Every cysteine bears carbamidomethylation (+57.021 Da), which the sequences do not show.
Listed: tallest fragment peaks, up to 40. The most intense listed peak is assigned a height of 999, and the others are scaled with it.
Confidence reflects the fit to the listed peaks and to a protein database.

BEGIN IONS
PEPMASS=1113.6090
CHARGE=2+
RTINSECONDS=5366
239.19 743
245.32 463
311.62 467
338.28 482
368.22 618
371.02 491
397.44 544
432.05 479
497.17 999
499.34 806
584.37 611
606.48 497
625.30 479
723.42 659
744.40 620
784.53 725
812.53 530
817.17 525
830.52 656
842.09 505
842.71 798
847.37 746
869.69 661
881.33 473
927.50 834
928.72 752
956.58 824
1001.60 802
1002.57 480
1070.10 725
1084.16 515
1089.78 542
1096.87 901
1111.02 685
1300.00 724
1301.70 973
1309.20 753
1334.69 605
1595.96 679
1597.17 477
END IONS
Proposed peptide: VSEQAVGQQVLGSLNAGQTVIK, possible, 60%; or something else, possible, 40%
Annotated peaks: y8 830.52, b9 927.50, y13 1300.00

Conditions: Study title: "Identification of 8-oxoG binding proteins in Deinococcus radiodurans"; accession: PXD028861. This sample is of Deinococcus radiodurans R1 = ATCC 13939 = DSM 20539 origin. Sample conditions: strain: R1 (ATCC 13939); material: whole-cell lysate; genotype: wild type; treatment: 8-oxoG-modified RNA bait; medium: TGY; time: harvested at OD600 0.8; extract: RNA affinity pull-down eluate. Protein digestion was performed with trypsin. Precursor fragmentation: HCD. Expect fragment mass errors of up to 0.5 m/z.